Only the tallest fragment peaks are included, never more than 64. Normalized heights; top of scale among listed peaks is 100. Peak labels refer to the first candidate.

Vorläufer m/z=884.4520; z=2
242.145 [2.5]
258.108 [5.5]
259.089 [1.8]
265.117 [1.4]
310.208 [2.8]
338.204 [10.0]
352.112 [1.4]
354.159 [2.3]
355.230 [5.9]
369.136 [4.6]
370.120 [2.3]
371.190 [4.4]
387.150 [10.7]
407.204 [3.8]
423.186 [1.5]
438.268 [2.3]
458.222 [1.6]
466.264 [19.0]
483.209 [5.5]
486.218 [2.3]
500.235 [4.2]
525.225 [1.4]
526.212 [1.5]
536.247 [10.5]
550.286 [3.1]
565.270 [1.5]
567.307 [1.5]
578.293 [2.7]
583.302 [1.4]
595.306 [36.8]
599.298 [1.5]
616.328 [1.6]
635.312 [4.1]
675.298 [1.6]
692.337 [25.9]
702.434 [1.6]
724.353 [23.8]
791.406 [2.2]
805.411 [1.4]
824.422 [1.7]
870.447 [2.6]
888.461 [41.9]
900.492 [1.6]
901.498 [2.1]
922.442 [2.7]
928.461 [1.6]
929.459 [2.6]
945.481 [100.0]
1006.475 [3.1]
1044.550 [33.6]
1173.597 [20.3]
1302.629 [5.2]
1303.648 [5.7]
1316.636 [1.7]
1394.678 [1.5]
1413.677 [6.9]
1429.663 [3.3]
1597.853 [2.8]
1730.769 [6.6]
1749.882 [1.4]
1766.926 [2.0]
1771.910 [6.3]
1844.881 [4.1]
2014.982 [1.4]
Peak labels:
ion	m/z
y3	407.204
y4	536.247
y5	635.312
y6	692.337
y7	791.406
y8	888.461
y9	945.481
y10	1044.550
y11	1173.597
y12	1302.629
b3	338.204
b4	466.264
b5	595.306
b6	724.353
y8-H2O	870.447
y9-NH3	928.461
y13-NH3	1413.677
b7-H2O	805.411
a3	310.208
a4	438.268
QE internal	258.108
EE internal	259.089
LLQ internal	355.230
QEE-H2O internal	369.136
LQE internal	371.190
QEE internal	387.150
QEEV internal	486.218
LQEE internal	500.235
PVGVET internal	583.302
Peptide call: (pyro)-QLLQEEVGPVGVETMR
Reliability: 99%
Also possible: n/a
Calculated mass: 1766.8873 Da
Error: +1.2 ppm
Intensity explained: 82%
Backbone bonds with an ion: 11 of 15
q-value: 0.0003
From protein: Probable D-lactate dehydrogenase, mitochondrial (Ldhd, Q7TNG8)
Organism: Mus musculus
Order taken from the database: Q1-L3, T14-R16

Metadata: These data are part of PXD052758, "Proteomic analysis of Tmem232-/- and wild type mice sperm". In terms of species, the sample is from Mus musculus. Conditions of this sample: material: sperm from caudal epididymis; time: 8 weeks old; multiplexed genotypes: Tmem232 knockout and wild type. Proteins were proteolysed with trypsin. Instrument | timsTOF Pro. Charge deconvolution was applied to those fragments whose charge was readable.